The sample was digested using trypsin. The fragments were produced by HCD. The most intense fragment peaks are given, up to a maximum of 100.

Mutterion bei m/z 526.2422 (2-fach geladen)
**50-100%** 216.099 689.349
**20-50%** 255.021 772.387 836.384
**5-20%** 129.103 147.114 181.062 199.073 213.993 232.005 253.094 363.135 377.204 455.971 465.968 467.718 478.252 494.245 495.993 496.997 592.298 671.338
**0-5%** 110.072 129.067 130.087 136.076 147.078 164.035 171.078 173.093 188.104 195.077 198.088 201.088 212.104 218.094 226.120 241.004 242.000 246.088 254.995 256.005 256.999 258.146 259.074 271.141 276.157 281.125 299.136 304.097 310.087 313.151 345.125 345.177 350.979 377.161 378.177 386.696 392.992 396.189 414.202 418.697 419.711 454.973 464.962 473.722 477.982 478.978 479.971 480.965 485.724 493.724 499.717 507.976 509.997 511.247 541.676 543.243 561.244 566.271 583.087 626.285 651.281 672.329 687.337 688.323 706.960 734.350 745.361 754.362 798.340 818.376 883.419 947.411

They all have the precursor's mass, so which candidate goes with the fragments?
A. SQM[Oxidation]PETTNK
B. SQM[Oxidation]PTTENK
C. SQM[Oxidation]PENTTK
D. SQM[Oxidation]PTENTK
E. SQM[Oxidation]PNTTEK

Candidate E.

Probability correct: 0.99
Fragment matches: y1-H2O (129.103) | y1-NH3 (130.087) | y1 (147.114) | a2 (188.104) | b2-H2O (198.088) | b2-NH3 (199.073) | internal-PN (212.104) | b2 (216.099) | y2-H2O (258.146) | y2 (276.157) | b3-CH4SO (299.136) | internal-PNT (313.151) | b3-H2O (345.125) | y6 2+ (345.177) | b3 (363.135) | y3 (377.204) | y7-CH4SO 2+ (386.696) | b4-CH4SO (396.189) | internal-PNTT (414.202) | y7 2+ (418.697) | y8-H2O 2+ (473.722) | y4 (478.252) | prec-CH4SO 2+ (494.245) | internal-PNTTE (543.243) | y5 (592.298) | y6-H2O (671.338) | y6-NH3 (672.329) | y6 (689.349) | y7-CH4SO (772.387) | y7-H2O (818.376) | y7 (836.384) | y8-NH3 (947.411)